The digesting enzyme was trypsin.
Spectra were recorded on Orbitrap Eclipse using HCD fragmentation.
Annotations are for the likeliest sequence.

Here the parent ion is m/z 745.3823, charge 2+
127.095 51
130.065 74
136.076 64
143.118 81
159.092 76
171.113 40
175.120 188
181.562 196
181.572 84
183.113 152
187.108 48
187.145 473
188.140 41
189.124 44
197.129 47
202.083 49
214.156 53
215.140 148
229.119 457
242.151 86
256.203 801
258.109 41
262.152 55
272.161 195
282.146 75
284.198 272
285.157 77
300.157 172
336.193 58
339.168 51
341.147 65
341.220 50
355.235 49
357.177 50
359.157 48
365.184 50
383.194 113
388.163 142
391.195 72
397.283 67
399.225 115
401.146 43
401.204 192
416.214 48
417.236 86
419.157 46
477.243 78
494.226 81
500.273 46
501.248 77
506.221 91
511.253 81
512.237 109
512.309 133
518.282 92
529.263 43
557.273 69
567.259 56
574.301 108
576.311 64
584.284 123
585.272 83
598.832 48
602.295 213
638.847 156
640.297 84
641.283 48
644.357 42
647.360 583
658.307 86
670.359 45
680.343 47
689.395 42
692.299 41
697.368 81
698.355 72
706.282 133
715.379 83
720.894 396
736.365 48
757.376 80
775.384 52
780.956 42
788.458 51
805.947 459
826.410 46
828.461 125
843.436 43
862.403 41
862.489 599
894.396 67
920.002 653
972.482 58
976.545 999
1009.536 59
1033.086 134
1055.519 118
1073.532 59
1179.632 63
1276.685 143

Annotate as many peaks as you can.
417.236 y3 | 518.282 y4 | 775.384 y6 | 215.140 b2 | 416.214 b4 | 602.295 b5 | 715.379 b6 | 843.436 b7 | 972.482 b8 | 1073.532 b9 | 229.119 y2-H2O | 399.225 y3-H2O | 500.273 y4-H2O | 757.376 y6-H2O | 529.263 y8-NH3++ | 197.129 b2-H2O | 584.284 b5-H2O | 585.272 b5-NH3 | 697.368 b6-H2O | 698.355 b6-NH3 | 826.410 b7-NH3 | 1055.519 b9-H2O | 187.145 a2 | 574.301 a5 | 341.147 int(QET-H2O) | 359.157 int(QET) | 383.194 int(ETK[Acetyl]-H2O) | 388.163 int(SNW) | 401.204 int(ETK[Acetyl]) | 501.248 int(ISNW) | 557.273 int(WIQE) | 143.118 immonium K(ac) | 159.092 immonium W

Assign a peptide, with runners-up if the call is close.
TISNWIQETK[Acetyl]EV
Reliability: very strong, 99%

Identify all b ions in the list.
b2, b4, b5, b6, b7, b8 and b9.

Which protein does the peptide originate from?
Nuclear cap-binding protein complex subunit 1 (STO1, P34160), residues 850 to 861.